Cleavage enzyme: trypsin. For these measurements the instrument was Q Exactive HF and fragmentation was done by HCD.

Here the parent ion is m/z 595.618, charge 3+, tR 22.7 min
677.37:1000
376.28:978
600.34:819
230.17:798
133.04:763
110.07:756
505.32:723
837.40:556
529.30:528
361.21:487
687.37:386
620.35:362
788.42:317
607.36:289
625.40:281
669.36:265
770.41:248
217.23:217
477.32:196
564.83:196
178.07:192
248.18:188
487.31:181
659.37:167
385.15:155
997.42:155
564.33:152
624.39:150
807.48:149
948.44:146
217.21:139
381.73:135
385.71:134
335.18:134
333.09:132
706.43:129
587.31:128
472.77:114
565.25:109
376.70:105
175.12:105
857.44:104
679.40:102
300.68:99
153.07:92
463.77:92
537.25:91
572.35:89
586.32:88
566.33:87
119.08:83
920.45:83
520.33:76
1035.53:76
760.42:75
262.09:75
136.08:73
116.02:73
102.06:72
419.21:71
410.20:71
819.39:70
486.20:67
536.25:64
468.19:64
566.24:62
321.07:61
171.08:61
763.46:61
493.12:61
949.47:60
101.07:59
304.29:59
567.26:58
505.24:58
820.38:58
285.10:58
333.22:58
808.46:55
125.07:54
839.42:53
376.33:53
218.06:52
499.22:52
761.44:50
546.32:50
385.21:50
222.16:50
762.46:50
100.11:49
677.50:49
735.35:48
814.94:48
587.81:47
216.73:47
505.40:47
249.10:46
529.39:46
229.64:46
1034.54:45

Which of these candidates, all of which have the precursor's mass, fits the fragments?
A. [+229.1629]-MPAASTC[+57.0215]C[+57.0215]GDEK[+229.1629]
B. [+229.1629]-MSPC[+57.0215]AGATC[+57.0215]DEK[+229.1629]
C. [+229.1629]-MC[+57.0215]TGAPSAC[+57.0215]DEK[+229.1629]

Which one? A, [+229.1629]-MPAASTC[+57.0215]C[+57.0215]GDEK[+229.1629]. Matched b and y ion counts: 14 for A, 5 for B and 4 for C.

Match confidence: very strong, 99%
Fragment ions: immonium E = 102.06 | immonium C(cam) = 133.04 | internal C[+57.0215]G = 218.06 | tag ion = 230.17 | internal TC[+57.0215] = 262.09 | internal C[+57.0215]C[+57.0215] = 321.07 | internal C[+57.0215]GD = 333.09 | a1 = 333.22 | b1 = 361.21 | y1 = 376.28 | y5-H2O^2 = 410.20 | y5^2 = 419.21 | y2-H2O = 487.31 | internal C[+57.0215]C[+57.0215]GD = 493.12 | y6^2 = 499.22 | y2 = 505.32 | b3 = 529.30 | a4 = 572.35 | b4 = 600.34 | y3 = 620.35 | b5-H2O = 669.36 | y4 = 677.37 | b5 = 687.37 | a6 = 760.42 | b6-H2O = 770.41 | b6 = 788.42 | y5-H2O = 819.39 | y5 = 837.40 | a7 = 920.45 | b7 = 948.44 | y6 = 997.42